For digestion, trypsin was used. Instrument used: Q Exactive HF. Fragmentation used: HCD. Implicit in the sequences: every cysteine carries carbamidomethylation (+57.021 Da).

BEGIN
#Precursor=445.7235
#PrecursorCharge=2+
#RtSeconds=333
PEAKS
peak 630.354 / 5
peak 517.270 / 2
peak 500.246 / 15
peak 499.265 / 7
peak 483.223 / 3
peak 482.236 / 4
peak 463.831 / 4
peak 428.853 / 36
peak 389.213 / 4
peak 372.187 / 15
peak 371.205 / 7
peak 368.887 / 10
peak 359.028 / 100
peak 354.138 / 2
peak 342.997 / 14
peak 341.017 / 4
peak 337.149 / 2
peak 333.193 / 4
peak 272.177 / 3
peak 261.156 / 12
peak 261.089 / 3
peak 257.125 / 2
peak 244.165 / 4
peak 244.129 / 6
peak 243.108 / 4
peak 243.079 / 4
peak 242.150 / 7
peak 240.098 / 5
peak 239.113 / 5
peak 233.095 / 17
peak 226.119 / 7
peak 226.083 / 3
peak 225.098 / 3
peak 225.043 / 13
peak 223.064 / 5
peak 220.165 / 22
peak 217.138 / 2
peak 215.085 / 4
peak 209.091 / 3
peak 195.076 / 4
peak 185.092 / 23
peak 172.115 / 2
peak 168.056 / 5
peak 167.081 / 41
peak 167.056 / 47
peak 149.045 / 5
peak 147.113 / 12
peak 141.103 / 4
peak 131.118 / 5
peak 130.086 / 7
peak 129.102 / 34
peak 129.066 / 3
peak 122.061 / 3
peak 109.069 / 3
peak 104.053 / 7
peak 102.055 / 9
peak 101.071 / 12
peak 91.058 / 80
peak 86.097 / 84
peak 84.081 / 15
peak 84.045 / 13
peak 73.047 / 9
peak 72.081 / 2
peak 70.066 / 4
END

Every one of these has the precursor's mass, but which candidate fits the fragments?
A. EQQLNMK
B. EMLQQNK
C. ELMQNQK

Answer: B
b and y ions with a match: 1 for A, 6 for B and 3 for C.

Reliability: 0.99
Peak identities:
84.045 → imm E-H2O
84.081 → imm K-NH3
86.097 → imm L/I
101.071 → imm Q
102.055 → a_1
104.053 → imm M
129.102 → y_1-H2O
130.086 → y_1-NH3
147.113 → y_1
233.095 → a_2
243.079 → b_2-H2O
244.129 → y_2-NH3
261.089 → b_2
261.156 → y_2
371.205 → y_3-H2O
372.187 → y_3-NH3
389.213 → y_3
500.246 → y_4-NH3
517.270 → y_4
630.354 → y_5